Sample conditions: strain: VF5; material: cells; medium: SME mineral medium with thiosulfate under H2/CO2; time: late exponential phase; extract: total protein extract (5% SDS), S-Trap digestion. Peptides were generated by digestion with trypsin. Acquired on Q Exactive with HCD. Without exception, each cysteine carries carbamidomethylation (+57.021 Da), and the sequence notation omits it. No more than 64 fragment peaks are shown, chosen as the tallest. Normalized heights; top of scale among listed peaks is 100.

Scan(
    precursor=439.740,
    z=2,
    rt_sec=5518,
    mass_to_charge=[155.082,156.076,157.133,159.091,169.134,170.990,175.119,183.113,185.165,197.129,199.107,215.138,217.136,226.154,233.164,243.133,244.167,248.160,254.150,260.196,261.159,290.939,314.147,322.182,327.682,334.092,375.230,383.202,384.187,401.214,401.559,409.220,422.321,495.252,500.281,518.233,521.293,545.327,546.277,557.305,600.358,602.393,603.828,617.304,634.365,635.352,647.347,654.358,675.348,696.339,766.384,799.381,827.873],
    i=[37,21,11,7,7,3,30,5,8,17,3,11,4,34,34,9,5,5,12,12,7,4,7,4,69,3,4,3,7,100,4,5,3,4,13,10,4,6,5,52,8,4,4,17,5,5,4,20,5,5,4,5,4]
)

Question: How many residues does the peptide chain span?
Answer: A total of 8 residues.

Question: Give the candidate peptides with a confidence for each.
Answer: (pyro)-QIPGVPER
Chance of being right: 99%

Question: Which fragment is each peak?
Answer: 155.082 internal PG, 175.119 y1, 197.129 a2, 254.150 internal PGV, 327.682 y6^2, 383.202 y3-H2O, 384.187 y3-NH3, 401.214 y3, 500.281 y4, 557.305 y5, 654.358 y6

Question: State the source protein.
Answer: DNA-directed RNA polymerase subunit beta (rpoB, O67762), residues 937 to 944.

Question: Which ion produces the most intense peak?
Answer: It is y3 at m/z 401.214: the last 3 residues (PER), charge 1+.